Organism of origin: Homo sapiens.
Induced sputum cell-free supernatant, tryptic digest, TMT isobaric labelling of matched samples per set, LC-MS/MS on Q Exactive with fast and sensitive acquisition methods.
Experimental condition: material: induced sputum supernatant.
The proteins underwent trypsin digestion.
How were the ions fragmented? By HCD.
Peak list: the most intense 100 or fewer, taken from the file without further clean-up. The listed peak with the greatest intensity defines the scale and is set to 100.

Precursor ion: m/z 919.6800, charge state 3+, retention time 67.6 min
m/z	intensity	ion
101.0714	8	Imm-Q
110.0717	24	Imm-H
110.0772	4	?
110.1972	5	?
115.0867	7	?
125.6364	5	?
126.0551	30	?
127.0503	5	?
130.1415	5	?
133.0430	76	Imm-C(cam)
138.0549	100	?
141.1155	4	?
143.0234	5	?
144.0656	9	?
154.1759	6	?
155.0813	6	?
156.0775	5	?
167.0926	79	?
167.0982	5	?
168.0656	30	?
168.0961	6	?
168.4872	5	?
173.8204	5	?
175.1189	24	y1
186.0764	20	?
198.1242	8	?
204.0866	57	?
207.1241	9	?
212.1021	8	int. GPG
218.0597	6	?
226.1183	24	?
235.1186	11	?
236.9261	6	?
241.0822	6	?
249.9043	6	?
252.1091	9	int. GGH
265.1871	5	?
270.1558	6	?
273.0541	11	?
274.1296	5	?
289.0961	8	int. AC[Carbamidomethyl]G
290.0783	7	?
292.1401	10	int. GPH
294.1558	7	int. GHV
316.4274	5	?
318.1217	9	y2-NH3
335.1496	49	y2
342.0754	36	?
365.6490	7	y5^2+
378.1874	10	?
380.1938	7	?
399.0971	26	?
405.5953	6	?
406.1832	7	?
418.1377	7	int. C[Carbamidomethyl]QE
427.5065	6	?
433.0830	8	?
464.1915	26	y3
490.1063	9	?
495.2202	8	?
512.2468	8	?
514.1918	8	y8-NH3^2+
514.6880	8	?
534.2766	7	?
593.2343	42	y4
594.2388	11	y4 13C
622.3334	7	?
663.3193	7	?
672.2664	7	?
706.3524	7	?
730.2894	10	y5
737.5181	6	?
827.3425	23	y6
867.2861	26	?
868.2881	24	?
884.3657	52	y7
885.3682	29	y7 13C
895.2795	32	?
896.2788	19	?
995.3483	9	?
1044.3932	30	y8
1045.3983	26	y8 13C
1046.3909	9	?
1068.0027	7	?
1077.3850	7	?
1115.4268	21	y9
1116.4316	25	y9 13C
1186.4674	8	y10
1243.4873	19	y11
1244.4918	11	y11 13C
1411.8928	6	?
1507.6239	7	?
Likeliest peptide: [Acetyl]-C[Carbamidomethyl]EC[Carbamidomethyl]GPGGHVTC[Carbamidomethyl]QEGAAC[Carbamidomethyl]GPHEEC[Carbamidomethyl]R
Conf.: highly likely
Could also be: n/a
Chemical formula: C105H161N37O41S5
Monoisotopic mass: 2756.0254 Da
Mass error: -2.6 ppm
Share of listed intensity explained: 41%
Species: Homo sapiens